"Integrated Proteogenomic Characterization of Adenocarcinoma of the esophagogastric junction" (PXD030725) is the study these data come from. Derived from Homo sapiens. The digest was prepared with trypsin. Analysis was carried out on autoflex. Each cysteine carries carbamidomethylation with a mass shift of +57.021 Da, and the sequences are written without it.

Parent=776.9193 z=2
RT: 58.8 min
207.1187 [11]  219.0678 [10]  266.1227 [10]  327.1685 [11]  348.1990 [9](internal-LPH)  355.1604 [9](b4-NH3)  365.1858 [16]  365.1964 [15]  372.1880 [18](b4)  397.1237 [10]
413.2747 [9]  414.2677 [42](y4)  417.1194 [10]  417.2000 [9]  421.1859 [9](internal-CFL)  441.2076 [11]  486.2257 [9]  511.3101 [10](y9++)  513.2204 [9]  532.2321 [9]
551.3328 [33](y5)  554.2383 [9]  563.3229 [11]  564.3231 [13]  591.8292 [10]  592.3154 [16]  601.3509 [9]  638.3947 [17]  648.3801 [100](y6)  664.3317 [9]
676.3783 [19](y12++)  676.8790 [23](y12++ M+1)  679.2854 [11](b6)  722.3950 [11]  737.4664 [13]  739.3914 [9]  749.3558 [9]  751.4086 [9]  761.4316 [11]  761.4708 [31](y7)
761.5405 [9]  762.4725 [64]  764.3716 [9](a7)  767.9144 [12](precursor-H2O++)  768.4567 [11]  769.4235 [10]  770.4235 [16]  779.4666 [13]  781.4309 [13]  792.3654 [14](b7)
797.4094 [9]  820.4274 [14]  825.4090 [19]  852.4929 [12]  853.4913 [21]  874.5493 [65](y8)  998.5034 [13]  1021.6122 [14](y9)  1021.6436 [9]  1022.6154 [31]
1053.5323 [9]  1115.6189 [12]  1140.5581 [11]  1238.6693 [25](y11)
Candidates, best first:
#1 SNLGCFLLPHPGLK | high
Mods: only the fixed ones | Calculated monoisotopic mass: 1551.8232 Da | Precursor error: +0.6 ppm | Intensity explained: 43% | Bond coverage: 9 of 13 | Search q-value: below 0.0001 | Source protein: Atlastin-2 (ATL2, Q8NHH9) | Position in protein: 289-302 | Taxon: Homo sapiens | Neutral mass: 1551.824 Da